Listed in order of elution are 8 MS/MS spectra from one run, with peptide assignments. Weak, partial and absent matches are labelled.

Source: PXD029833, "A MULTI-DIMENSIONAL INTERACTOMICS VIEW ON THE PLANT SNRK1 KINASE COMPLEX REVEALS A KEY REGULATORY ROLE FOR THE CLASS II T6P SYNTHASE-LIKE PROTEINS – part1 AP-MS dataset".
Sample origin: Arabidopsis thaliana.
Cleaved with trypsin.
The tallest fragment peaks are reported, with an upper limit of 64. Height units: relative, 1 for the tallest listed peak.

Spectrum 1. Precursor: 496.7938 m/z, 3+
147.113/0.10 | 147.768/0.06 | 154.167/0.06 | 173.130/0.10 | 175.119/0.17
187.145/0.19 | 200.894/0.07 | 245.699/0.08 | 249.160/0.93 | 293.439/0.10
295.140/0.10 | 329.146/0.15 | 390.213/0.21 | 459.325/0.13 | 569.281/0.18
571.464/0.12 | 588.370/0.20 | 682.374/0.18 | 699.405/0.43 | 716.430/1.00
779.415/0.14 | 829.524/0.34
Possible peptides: unassigned

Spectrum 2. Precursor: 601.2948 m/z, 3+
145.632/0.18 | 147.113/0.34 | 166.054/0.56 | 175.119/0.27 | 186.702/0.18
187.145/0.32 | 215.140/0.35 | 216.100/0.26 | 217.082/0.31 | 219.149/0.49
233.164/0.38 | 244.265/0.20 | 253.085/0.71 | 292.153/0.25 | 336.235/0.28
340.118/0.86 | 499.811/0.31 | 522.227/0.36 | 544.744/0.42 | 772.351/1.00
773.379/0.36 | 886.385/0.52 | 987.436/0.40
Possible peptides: unassigned

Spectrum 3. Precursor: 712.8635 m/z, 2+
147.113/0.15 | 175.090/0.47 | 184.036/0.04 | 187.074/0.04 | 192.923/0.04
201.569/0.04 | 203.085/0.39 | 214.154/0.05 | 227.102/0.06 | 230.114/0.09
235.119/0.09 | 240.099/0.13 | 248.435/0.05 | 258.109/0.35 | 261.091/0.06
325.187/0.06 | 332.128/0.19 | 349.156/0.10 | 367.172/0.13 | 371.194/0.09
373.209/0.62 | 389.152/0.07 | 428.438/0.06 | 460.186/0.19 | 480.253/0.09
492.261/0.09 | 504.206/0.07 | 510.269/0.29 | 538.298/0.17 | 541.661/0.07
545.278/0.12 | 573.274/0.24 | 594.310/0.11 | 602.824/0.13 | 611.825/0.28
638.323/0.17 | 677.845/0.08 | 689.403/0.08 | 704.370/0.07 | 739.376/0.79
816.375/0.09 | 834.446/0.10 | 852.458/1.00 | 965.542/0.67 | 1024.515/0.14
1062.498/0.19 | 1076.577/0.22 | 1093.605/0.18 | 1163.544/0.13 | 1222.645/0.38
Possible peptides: no peptide assigned

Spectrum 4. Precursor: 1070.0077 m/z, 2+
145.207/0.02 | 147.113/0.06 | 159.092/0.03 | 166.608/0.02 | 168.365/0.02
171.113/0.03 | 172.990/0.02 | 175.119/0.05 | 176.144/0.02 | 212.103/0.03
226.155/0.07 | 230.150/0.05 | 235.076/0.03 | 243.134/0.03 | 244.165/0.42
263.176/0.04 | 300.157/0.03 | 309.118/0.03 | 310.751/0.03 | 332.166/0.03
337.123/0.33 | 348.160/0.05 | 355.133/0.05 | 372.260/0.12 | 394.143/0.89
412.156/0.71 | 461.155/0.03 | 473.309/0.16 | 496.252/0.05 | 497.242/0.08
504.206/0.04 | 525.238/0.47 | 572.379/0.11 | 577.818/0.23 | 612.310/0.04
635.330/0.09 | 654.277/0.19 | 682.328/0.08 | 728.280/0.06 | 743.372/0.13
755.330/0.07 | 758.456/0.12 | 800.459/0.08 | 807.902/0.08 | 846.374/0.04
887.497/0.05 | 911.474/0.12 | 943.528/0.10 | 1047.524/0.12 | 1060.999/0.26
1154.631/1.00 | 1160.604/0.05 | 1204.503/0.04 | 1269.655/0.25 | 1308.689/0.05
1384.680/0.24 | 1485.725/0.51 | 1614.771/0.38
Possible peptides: none found

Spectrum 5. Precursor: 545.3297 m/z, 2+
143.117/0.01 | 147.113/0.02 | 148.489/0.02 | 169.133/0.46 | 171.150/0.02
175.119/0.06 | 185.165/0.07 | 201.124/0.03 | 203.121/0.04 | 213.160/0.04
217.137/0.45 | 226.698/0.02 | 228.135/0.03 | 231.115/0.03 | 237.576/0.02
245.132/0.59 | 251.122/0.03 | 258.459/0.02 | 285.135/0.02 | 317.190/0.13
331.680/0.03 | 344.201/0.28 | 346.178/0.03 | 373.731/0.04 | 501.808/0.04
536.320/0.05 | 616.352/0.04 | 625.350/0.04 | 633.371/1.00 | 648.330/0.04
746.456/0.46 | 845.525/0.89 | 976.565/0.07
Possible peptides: no peptide assigned

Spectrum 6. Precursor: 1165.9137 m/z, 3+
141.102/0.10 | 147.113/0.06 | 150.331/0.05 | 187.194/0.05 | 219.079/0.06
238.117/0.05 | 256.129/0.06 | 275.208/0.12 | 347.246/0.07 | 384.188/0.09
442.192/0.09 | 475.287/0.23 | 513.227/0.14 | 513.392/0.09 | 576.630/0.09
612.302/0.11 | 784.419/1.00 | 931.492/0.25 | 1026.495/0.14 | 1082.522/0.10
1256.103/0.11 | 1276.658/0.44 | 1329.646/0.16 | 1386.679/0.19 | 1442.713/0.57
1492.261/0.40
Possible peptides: unknown

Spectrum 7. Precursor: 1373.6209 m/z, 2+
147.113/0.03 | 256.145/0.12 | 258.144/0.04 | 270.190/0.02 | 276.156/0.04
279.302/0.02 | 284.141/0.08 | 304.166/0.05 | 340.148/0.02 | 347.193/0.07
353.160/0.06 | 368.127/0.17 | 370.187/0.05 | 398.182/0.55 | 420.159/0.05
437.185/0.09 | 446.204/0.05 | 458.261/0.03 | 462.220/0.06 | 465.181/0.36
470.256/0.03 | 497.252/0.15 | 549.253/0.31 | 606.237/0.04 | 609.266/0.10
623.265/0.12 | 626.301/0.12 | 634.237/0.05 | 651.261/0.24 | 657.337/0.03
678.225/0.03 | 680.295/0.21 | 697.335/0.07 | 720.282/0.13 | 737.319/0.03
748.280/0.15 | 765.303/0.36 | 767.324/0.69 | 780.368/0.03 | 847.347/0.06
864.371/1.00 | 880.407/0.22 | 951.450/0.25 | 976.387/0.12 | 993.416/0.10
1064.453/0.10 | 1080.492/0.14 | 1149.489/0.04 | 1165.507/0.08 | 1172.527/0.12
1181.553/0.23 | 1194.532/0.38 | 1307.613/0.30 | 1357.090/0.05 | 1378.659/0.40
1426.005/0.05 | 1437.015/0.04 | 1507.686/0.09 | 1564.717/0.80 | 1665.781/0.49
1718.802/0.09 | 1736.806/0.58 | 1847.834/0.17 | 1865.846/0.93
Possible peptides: none found

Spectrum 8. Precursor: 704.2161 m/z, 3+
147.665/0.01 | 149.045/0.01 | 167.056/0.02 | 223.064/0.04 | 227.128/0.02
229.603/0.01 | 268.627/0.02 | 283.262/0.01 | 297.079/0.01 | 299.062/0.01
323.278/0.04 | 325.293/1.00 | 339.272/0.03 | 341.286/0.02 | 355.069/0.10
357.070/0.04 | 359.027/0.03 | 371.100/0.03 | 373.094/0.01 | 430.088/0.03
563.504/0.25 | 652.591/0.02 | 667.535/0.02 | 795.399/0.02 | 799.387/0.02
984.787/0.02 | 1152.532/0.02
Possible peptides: none found